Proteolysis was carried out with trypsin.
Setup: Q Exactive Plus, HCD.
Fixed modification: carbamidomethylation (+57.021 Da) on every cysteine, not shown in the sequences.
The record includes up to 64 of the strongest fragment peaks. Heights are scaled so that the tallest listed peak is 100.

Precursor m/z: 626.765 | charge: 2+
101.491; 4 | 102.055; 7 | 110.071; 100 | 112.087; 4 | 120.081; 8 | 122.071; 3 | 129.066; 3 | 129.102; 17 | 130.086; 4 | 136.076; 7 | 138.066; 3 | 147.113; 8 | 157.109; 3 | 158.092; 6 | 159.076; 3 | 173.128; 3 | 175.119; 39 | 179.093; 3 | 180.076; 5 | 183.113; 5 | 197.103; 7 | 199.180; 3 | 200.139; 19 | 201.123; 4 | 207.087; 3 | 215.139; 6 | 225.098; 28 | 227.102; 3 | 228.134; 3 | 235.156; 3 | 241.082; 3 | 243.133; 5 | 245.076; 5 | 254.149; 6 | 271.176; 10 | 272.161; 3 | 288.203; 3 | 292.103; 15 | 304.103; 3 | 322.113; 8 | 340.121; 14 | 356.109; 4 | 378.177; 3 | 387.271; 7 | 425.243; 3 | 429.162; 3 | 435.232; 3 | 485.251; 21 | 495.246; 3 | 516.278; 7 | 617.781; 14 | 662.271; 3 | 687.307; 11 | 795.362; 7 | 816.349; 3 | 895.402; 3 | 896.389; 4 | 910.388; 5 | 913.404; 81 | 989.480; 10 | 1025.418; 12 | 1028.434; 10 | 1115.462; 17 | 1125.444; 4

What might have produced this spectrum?
HSDPESDFYR - 99%

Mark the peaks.
102.06 immonium E
110.07 immonium H
112.09 immonium R-NH3
120.08 immonium F
136.08 immonium Y
157.11 y1-H2O
158.09 y1-NH3
175.12 y1
197.10 a2
207.09 b2-H2O
225.10 b2
227.10 int PE
322.11 b3-H2O
340.12 b3
429.16 int SDPE
485.25 y3
687.31 y5
816.35 y6
895.40 y7-H2O
913.40 y7
1028.43 y8
1115.46 y9

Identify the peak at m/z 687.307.
m/z 687.307 is labelled y5, which refers to the last 5 residues (SDFYR), charge 1+.